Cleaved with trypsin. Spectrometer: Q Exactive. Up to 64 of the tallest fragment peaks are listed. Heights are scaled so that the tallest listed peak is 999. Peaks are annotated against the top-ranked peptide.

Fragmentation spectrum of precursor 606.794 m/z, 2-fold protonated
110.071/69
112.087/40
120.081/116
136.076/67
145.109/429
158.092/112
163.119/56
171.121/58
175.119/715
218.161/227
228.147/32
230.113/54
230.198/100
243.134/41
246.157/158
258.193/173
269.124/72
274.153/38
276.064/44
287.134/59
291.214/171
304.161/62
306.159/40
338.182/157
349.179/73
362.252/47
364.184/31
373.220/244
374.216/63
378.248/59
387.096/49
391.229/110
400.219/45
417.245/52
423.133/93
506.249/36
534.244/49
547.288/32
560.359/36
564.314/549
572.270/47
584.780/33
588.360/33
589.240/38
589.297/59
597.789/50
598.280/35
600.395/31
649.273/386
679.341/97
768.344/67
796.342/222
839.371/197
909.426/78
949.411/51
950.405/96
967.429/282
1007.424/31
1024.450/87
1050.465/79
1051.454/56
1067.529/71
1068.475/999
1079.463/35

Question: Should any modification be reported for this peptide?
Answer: Yes, it carries an iTRAQ 4-plex tag on the N-terminus and carbamidomethylation on C3.

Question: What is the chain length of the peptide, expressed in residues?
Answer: The peptide is 8 residues long.

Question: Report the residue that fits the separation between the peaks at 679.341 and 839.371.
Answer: Subtraction gives 160.030, which matches the residue mass of cysteine (C) with carbamidomethylation (160.031).

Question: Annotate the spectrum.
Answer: 175.119 -> y1 +R, 304.161 -> y2 +E, 417.245 -> y3 +L, 564.314 -> y4 +F, 679.341 -> y5 +D, 839.371 -> y6 +C[Carbamidomethyl], 967.429 -> y7 +Q, 246.157 -> b1 +[iTRAQ4plex]-T, 374.216 -> b2 +Q, 534.244 -> b3 +C[Carbamidomethyl], 649.273 -> b4 +D, 796.342 -> b5 +F, 909.426 -> b6 +L, 158.092 -> y1-NH3, 287.134 -> y2-NH3, 400.219 -> y3-NH3, 547.288 -> y4-NH3, 949.411 -> y7-H2O, 950.405 -> y7-NH3, 218.161 -> a1, 506.249 -> a3, 768.344 -> a5, 597.789 -> p-H2O 2+, 598.280 -> p-NH3 2+, 243.134 -> int LE, 276.064 -> int C[Carbamidomethyl]D, 423.133 -> int C[Carbamidomethyl]DF, 112.087 -> imm. R-NH3, 120.081 -> imm. F, 145.109 -> whole tag

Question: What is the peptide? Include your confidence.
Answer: [iTRAQ4plex]-TQC[Carbamidomethyl]DFLER
Certainty: near certain, 99%

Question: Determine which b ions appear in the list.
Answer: b1, b2, b3, b4, b5 and b6.